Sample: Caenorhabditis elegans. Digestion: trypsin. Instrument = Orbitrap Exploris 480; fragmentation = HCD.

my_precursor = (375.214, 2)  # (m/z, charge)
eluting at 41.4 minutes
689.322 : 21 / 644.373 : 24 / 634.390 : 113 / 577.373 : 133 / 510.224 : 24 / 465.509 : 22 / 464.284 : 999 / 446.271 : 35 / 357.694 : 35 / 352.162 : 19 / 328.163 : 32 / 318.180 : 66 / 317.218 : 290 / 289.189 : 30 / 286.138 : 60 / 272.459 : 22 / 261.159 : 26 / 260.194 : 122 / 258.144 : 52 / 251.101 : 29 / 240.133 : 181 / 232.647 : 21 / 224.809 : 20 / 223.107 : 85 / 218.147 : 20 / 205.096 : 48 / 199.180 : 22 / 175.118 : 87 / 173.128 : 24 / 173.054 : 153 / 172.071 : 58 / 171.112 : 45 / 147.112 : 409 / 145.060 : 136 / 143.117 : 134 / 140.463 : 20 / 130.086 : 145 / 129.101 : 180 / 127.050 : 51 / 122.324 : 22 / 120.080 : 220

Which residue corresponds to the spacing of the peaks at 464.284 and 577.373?
The two peaks differ by 113.089; this matches leucine or isoleucine (L/I), residue mass 113.084.

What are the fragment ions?
y1 at 147.112 | y2 at 260.194 | y3 at 317.218 | y4 at 464.284 | y4++ at 232.647 | y5 at 577.373 | y5++ at 289.189 | y6 at 634.390 | b2 at 173.054 | b3 at 286.138 | y1-H2O at 129.101 | y1-NH3 at 130.086 | y4-H2O at 446.271 | a2 at 145.060 | a3 at 258.144 | int(GI-CO) at 143.117 | int(GI) at 171.112 | int(FG) at 205.096 | int(IF) at 261.159 | int(GIF) at 318.180 | imm(F) at 120.080

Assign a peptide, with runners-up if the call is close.
1. DGIFGIK (99%)